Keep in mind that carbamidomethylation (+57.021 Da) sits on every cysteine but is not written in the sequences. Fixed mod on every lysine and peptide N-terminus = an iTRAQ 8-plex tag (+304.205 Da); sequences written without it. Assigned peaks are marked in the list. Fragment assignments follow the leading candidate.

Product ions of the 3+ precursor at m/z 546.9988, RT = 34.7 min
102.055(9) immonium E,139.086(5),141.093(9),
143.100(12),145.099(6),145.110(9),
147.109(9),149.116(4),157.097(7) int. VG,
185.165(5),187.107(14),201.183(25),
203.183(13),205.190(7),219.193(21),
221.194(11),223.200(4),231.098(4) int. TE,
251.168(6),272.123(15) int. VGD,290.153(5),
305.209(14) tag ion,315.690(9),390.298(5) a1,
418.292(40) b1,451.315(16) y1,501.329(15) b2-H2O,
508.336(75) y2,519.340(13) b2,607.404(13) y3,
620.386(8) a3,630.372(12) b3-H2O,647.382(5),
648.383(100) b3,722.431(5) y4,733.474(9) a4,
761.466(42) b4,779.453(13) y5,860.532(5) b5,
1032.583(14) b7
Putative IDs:
#1 LTEIVGDVGK | secure, 99%
Mods: only the fixed ones; Elemental formula: C59[13C]14H127N17[15N]2O22; Precursor error: -4.1 ppm; Bonds covered: 9 of 9; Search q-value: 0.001; Source protein: Argininosuccinate lyase (argH, B0JXI2); Protein's organism: Microcystis aeruginosa; Neutral mass: 1637.975 Da; Order not fixed by the main ion series: none

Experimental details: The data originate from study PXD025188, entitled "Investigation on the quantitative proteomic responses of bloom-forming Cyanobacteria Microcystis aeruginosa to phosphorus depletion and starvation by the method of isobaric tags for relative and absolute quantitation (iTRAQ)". Sampled organism(s): Microcystis aeruginosa. Sample conditions: strain: FACHB-905; material: cells; medium: BG-11 with varied phosphorus; time: 7 days; mixed conditions: phosphorus 5.4 mg/L (2 replicates), 0.054 mg/L (3 replicates), 0 mg/L (3 replicates); fraction: SCX fraction 6. Proteolysis: trypsin. Setup: Q Exactive HF, HCD.